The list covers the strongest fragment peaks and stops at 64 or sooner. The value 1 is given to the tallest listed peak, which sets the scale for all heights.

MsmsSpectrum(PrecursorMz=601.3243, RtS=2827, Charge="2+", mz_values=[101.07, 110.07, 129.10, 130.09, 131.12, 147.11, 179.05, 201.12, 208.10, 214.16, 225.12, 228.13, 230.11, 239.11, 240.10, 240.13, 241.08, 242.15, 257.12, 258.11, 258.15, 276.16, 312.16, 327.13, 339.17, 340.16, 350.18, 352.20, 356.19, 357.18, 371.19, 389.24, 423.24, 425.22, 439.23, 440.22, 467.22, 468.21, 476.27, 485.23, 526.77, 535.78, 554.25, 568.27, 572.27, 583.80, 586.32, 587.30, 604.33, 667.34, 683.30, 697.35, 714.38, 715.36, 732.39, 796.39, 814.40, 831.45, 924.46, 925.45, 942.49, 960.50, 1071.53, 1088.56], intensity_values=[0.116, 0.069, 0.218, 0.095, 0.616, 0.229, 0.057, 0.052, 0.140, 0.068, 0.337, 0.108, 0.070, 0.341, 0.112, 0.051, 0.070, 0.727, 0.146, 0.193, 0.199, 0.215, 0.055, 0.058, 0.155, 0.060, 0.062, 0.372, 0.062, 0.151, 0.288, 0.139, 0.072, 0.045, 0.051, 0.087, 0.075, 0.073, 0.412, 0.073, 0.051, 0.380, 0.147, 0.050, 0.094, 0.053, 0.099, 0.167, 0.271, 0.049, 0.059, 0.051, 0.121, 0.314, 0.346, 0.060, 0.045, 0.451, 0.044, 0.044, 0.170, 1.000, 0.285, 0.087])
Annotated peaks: 101.07 is imm. Q, 129.10 is y1-H2O, 130.09 is y1-NH3, 147.11 is y1, 201.12 is internal-SI, 214.16 is a2, 225.12 is b2-NH3, 228.13 is internal-VQ, 230.11 is internal-QE-CO, 240.10 is internal-QE-H2O, 242.15 is b2, 257.12 is internal-QQ, 258.11 is internal-QE, 258.15 is y2-H2O, 276.16 is y2, 339.17 is internal-QEV-H2O, 356.19 is internal-VQQ, 357.18 is internal-QEV, 371.19 is b3, 389.24 is y3, 476.27 is y4, 485.23 is internal-QEVQ, 535.78 is y9-H2O++, 586.32 is y5-H2O, 587.30 is y5-NH3, 604.33 is y5, 714.38 is y6-H2O, 715.36 is y6-NH3, 732.39 is y6, 831.45 is y7, 942.49 is y8-H2O, 960.50 is y8, 1071.53 is y9-NH3, 1088.56 is y9
Candidate peptides: {"IQEVQQSIEK": "99%"}
Formula: C51H88N14O19 | Mass error: -0.8 ppm | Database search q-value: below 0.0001 | Protein match: Ribosomal protein eL8/eL30/eS12/Gadd45 domain-containing protein (DPMN_032528, A0A9D4M3X6)

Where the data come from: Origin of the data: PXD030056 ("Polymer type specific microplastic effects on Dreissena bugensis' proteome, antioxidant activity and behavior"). The biological material was derived from Dreissena rostriformis bugensis. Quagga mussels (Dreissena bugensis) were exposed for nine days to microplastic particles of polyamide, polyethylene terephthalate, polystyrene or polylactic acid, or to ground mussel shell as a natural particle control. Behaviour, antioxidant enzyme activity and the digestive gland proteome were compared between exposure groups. Sample conditions: material: digestive gland. Proteolysis was carried out with trypsin. Instrument of acquisition: Q Exactive HF-X.